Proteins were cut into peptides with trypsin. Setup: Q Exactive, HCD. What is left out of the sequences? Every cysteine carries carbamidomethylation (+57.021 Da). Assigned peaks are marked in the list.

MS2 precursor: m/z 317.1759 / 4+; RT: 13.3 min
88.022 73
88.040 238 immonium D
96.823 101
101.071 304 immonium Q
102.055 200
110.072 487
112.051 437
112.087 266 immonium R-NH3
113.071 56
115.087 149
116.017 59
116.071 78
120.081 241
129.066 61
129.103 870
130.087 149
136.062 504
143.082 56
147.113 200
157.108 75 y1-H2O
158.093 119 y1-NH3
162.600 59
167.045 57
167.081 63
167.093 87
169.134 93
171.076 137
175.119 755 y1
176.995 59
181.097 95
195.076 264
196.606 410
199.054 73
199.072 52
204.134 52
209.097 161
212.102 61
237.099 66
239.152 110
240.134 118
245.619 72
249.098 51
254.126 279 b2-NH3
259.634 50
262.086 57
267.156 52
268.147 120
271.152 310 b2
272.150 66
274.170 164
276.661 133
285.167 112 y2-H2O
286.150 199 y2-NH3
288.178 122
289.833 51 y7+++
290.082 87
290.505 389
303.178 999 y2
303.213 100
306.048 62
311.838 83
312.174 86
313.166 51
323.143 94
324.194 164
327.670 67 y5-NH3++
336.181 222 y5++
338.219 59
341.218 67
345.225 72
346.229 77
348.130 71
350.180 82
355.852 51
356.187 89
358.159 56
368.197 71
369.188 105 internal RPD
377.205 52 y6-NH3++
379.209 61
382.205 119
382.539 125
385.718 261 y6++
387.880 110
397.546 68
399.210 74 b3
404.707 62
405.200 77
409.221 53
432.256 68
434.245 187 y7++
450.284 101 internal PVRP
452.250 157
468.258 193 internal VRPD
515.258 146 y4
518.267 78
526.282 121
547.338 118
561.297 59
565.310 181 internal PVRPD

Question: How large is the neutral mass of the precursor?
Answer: 1264.674 Da; that is (m/z − 1.00728) times 4.

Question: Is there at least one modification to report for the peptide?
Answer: None.

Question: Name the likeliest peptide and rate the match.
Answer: NRQPVRPDQR, probability 99%

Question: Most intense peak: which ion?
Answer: m/z 303.178 is due to y2, that is, the last 2 residues (QR), charge 1+.

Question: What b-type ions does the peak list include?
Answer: b2 and b3.

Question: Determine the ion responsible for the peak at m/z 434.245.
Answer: m/z 434.245 = y7++; the last 7 residues (PVRPDQR), charge 2+.

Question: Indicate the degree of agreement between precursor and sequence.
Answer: The deviation from the calculated m/z of 317.1760 is -0.3 ppm.